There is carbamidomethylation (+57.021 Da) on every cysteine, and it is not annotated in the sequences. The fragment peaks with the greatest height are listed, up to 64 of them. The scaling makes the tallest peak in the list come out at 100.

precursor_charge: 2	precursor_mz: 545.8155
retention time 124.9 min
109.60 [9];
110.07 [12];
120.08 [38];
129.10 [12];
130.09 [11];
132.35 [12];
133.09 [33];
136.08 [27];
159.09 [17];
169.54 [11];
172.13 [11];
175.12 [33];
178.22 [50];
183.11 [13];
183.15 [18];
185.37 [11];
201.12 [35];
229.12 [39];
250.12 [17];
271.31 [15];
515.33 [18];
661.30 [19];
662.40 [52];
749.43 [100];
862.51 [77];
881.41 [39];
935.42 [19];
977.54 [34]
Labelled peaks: y1 +R 175.12, y4 +NLL 515.33, y5 +F 662.40, y6 +S 749.43, y7 +I 862.51, y8 +D 977.54, b2 +LD 229.12, a2 201.12, immonium F 120.08
Leading candidate: LDISFNLLR [0.99]
Modified residues: none | Molecular formula: C50H83N13O14 | Calculated mass: 1089.6182 Da | Share of listed intensity explained: 55% | Cleavages seen: 6 of 8 | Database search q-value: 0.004 | Order not shown by the fragments: N6-L8

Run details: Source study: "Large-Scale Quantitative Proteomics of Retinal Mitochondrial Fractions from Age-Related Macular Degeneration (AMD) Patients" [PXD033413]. Organism of origin: Homo sapiens. Sample details: material: retinal pigment epithelium, organelle-enriched fraction; clinical group: early AMD (Minnesota Grading System stage 2). Protease used: trypsin. Acquisition instrument: Orbitrap Fusion Lumos.